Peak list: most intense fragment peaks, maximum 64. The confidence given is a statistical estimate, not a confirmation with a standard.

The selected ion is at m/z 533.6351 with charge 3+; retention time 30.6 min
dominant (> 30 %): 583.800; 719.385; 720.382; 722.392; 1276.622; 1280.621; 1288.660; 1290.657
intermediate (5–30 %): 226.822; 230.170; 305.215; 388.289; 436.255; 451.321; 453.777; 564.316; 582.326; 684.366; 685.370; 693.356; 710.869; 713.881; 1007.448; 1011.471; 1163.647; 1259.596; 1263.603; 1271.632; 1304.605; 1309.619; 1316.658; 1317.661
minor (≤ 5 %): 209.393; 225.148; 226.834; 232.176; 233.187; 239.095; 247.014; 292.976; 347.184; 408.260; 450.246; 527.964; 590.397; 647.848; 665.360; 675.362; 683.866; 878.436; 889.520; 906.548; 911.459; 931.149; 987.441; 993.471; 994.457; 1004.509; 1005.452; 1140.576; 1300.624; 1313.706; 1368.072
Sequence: [+304.2071]-MQEGQNRK[+304.2071], fairly high
Formula: C54[13C]14H117N17[15N]4O20S | Monoisotopic mass: 1597.8856 Da | Matched intensity: 14% | Bonds covered: 5 of 7 | Order not shown by the fragments: G4-Q5, N6-R7
Identified fragments: 305.215 whole tag; 408.260 a1; 436.255 b1; 451.321 y1; 453.777 y5^2; 527.964 p-NH3^3; 564.316 b2; 582.326 y7^2; 590.397 y2-NH3; 665.360 a3; 693.356 b3; 878.436 b5; 889.520 y5-NH3; 906.548 y5; 1163.647 y7

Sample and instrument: Peptides were generated by digestion with trypsin. Spectra from Orbitrap Fusion Lumos.